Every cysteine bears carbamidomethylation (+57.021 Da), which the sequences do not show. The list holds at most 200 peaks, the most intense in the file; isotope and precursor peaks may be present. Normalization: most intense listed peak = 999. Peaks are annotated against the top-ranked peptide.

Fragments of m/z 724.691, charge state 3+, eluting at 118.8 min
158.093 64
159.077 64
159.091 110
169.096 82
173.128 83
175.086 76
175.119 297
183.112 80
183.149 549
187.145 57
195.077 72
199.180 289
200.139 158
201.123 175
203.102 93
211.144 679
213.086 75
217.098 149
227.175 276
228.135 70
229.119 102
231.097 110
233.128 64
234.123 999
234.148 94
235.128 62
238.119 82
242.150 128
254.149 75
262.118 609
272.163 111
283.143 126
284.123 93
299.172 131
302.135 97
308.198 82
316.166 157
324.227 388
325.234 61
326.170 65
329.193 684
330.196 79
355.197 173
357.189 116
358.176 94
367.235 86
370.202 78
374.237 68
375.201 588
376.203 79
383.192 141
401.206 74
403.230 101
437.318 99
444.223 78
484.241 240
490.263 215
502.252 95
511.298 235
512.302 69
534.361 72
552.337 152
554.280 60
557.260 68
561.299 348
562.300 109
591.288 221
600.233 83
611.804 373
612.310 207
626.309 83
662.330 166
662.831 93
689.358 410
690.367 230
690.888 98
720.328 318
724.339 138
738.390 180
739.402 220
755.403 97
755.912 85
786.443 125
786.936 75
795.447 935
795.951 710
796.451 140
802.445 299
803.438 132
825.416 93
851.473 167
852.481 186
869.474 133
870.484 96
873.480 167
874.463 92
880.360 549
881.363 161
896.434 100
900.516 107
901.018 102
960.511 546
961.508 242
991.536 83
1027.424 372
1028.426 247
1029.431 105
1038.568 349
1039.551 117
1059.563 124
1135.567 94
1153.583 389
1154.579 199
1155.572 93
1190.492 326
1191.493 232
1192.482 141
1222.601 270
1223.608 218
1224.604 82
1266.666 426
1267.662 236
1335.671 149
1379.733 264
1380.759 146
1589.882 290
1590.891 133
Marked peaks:
329.193,y3
880.360,y7
1027.424,y8
1190.492,y9
720.328,y6
175.119,y1
199.180,a2
227.175,b2
1028.426,y8 iso1
1191.493,y9 iso1
591.288,y5
851.473,b8-H2O
881.363,y7 iso1
299.172,QGI internal
159.091,immonium W
1029.431,y8 iso2
330.196,y3 iso1
444.223,y4
158.093,y1-NH3
Best hit: LLLGTWQGIYFCEFDGPR
Chance of being right: 99%
Chemical formula: C102H146N24O27S
Monoisotopic mass: 2171.0510 Da
Explained intensity: 19%
Cleavages seen: 9 of 17
Source protein: YjbQ family protein (BATR1942_13475, A0ABN3ZH30)
Species: Bacillus atrophaeus
Another precursor seems to contribute: NFIPIPLILDGEILDHNLK (3+, m/z 725.41): b2 262.118, y3 374.237, b3 375.201, y4 511.298, y10 1153.583, y11 1266.666, y14 1589.882

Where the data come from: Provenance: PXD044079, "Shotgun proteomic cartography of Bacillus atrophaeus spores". Organism of origin: Bacillus atrophaeus ATCC 9372. Digestion of the proteins employed trypsin. Measured on Q Exactive HF.